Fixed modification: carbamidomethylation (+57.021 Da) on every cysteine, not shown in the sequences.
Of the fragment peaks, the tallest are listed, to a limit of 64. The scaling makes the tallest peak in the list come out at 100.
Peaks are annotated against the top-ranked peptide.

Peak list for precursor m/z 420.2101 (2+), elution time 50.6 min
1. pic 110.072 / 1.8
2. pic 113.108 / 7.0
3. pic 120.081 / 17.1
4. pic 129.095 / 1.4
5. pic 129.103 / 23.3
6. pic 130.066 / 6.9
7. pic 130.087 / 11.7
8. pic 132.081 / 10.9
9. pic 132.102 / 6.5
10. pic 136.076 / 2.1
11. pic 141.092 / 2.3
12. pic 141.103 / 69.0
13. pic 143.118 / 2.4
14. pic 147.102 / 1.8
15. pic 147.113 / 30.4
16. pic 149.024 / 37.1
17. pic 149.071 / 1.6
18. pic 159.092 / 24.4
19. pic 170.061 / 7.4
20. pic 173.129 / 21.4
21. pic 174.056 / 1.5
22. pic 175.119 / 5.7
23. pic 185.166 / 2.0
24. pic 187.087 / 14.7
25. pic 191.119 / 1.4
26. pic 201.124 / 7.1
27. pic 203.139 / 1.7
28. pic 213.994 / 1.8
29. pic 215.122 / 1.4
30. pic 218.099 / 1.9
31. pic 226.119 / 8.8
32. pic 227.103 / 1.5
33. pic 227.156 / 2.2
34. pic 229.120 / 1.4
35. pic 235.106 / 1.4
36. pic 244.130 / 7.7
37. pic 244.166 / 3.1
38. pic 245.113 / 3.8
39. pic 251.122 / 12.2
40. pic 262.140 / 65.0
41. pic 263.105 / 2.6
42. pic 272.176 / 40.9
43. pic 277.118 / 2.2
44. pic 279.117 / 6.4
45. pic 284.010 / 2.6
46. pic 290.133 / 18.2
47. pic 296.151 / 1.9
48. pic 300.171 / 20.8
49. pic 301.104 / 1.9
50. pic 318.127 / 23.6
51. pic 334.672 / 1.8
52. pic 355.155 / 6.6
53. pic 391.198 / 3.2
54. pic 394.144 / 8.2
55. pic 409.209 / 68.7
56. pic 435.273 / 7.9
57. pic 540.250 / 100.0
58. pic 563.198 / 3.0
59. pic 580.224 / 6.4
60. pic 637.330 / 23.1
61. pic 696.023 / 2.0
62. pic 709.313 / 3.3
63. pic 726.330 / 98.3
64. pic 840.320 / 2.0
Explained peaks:
| m/z | ion |
|---|---|
| 540.250 | y4 |
| 726.330 | y5 |
| 409.209 | y3 |
| 262.140 | y2 |
| 272.176 | a2 |
| 147.113 | y1 |
| 159.092 | imm. W |
| 318.127 | internal-WM |
| 129.103 | y1-H2O |
| 300.171 | b2 |
| 290.133 | internal-WM-CO |
| 120.081 | imm. F |
| 251.122 | internal-MF-CO |
| 130.087 | y1-NH3 |
| 394.144 | internal-MFD |
| 244.130 | y2-H2O |
| 355.155 | y5-NH3++ |
| 580.224 | internal-WMFD |
| 279.117 | internal-MF |
| 245.113 | y2-NH3 |
| 391.198 | y3-H2O |
| 263.105 | internal-FD |
| 235.106 | internal-FD-CO |
Proposed peptide: IWMFDK
Est. probability: 0.99
Competing matches: none in contention
Modifications: none
Taxon: Homo sapiens
Residues the ladder does not order: none

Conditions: The material is from Homo sapiens. Proteolysis: trypsin. Fragmentation mode: HCD.